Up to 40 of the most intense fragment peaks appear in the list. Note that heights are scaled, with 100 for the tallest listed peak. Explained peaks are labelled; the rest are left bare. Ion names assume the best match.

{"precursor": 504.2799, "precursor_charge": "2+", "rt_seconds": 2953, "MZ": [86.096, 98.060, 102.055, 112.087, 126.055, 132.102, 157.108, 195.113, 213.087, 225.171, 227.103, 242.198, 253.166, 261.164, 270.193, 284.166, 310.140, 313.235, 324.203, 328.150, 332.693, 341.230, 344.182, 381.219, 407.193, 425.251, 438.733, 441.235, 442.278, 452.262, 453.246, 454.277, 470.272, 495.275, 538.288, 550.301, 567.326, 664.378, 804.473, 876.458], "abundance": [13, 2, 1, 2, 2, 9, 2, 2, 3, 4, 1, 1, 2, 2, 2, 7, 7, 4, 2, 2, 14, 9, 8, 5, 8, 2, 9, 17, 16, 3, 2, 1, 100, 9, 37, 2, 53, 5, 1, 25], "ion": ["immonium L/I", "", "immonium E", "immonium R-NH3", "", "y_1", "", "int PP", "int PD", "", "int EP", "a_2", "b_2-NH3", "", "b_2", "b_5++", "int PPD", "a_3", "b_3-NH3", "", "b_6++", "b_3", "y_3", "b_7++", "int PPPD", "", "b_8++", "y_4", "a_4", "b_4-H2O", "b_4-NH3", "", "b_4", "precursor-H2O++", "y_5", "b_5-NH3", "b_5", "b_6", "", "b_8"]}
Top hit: RLAEPPPDL
P(correct): 99%
Molecular formula: C45H74N12O14 | Calculated monoisotopic mass: 1006.5447 Da | Intensity explained: 95% | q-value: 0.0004 | Species: Homo sapiens | Precursor neutral mass: 1006.545 Da | Order taken from the database: R1-L2

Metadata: The sample was sourced from Homo sapiens. The sample: run type: fraction series; strain: SK-N-MC expressing HLA-A*02:01; material: cells; health: Ewing sarcoma; treatment: interferon gamma; dose: 100 IU/mL; time: 24 h; extract: HLA class I peptides (bb7.2 immunoprecipitation); fraction: 6. No protease was used to prepare these peptides. The peptide ions were fragmented by HCD; the mass spectrometer was Orbitrap Fusion.